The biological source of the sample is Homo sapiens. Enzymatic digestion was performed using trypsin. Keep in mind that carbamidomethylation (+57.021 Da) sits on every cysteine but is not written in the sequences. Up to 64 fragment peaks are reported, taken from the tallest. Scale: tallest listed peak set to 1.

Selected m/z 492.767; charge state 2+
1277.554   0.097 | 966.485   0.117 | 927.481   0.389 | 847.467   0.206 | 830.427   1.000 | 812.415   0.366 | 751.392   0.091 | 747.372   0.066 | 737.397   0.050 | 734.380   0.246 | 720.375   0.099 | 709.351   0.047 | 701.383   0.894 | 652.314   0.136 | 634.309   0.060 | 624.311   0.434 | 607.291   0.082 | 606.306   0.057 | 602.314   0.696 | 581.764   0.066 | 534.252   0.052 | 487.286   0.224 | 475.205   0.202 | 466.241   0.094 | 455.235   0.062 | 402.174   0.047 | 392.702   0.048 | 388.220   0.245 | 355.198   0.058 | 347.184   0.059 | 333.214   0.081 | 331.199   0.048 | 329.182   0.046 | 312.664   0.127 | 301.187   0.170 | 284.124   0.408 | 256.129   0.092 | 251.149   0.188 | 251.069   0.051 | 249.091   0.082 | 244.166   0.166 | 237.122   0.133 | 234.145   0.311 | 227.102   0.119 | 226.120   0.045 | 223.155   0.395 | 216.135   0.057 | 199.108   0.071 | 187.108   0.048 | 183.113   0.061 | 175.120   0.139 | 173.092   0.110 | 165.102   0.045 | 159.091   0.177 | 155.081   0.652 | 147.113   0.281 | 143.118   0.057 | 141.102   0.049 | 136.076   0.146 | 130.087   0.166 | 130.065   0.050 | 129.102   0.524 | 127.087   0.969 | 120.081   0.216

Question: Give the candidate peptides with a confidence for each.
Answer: HINTWVSK 99%

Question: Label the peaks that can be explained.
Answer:
- y1-H2O, 129.10
- y1-NH3, 130.09
- y1, 147.11
- imm. W, 159.09
- y2-H2O, 216.14
- a2, 223.16
- y2, 234.15
- b2, 251.15
- int INT, 329.18
- y3, 333.21
- b3-H2O, 347.18
- b4, 466.24
- b5-H2O, 634.31
- y6, 734.38
- b6, 751.39
- y7, 847.47
Probably mixed in: GPEVDVSGPK (2+), giving b2 155.08, y2 244.17, b3 284.12, y3 301.19, y4 388.22, y5 487.29, y6 602.31, y7 701.38, y8 830.43, y9 927.48